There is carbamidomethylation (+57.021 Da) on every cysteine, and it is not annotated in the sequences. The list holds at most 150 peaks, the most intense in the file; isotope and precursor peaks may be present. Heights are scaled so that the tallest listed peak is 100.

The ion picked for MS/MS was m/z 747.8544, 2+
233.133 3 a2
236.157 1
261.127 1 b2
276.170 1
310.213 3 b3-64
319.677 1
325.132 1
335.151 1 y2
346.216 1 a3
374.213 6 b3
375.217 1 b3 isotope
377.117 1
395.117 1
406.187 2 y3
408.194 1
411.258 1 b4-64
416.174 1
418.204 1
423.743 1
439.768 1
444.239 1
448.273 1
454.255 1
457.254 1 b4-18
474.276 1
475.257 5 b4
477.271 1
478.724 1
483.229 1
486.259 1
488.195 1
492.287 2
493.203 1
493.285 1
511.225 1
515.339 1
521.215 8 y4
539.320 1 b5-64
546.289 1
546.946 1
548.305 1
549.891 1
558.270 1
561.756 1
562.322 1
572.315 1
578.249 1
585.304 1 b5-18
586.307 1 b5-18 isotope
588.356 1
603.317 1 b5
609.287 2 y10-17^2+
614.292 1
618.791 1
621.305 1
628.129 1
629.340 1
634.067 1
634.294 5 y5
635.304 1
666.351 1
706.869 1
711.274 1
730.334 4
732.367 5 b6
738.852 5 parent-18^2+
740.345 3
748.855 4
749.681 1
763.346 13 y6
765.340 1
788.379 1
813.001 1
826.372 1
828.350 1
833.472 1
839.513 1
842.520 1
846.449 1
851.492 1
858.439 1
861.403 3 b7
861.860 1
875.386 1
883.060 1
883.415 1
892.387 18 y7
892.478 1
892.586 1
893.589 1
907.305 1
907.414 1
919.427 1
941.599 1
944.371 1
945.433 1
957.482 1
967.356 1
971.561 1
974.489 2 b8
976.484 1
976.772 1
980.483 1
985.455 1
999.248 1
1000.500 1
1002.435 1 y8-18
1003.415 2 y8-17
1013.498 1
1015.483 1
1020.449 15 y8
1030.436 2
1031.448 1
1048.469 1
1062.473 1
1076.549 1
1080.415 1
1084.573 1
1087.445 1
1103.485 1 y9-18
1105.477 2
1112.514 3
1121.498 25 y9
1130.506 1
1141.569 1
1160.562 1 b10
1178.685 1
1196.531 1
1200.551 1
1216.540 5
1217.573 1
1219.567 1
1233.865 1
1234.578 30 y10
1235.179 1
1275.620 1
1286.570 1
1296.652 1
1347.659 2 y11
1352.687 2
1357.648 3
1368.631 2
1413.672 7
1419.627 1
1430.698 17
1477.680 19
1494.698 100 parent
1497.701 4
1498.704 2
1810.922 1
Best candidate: M(ox)ILTQEEIDACR [near certain]
Modified residues: oxidation on M1
Elemental formula: C60H103N17O23S2
Calculated mass: 1493.6854 Da
Share of listed intensity explained: 65%
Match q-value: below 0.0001
Protein: Calmodulin (AM588_10005789, W2MCN4)
Organism: Phytophthora nicotianae
Observed mass: 1493.694 Da

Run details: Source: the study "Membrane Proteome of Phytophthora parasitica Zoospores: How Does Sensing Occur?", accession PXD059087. Species: Phytophthora nicotianae. Conditions of this sample: material: zoospore flagella membrane fraction; time: zoospore stage; medium: V8 liquid medium, then 2% water agar for 7 days, zoospores released in water; extract: membrane-enriched (Mem-PER), SDS-PAGE gel band in-gel tryptic digest. Digestion protease: trypsin. MS instrument: timsTOF Pro.